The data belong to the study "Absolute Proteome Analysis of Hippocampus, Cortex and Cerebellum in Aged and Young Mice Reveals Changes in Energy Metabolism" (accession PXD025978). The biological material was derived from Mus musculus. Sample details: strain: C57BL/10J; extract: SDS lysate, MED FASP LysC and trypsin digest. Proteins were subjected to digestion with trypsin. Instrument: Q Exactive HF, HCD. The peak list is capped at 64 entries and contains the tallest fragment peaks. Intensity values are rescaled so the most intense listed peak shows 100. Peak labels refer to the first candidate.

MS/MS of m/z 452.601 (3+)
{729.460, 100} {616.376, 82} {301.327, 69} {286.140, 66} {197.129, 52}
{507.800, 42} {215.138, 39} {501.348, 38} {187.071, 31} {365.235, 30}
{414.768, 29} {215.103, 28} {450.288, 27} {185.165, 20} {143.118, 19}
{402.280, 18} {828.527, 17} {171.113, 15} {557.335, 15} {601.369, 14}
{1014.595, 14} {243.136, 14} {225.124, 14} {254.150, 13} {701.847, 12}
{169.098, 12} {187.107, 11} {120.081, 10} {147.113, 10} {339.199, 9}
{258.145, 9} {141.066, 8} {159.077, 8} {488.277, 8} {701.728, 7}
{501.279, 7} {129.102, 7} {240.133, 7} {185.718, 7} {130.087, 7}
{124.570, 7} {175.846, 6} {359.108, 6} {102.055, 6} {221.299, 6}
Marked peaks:
102.055  a1
129.102  y1-H2O
130.087  y1-NH3
143.118  internal AV-CO
147.113  y1
159.077  internal DA-CO
171.113  internal AV
187.071  internal DA
187.107  internal VD-CO
215.103  internal VD
215.138  a2
225.124  b2-H2O
243.136  b2
286.140  internal VDA
365.235  y6²⁺
402.280  y3
414.768  y7²⁺
450.288  y8²⁺
501.348  y4
507.800  y9²⁺
557.335  y10²⁺
616.376  y5
729.460  y6
828.527  y7
1014.595  y9
Peptide: ELVDAVLDVVRK (prob. 0.99)
Matched intensity: 70% | Backbone bonds with an ion: 9 of 11 | Source protein: Tubulin beta-4A chain (Tubb4a, Q9D6F9) | Location: 111-122 | Neutral mass: 1354.781 Da | Order not fixed by the main ion series: E1-L2, V10-R11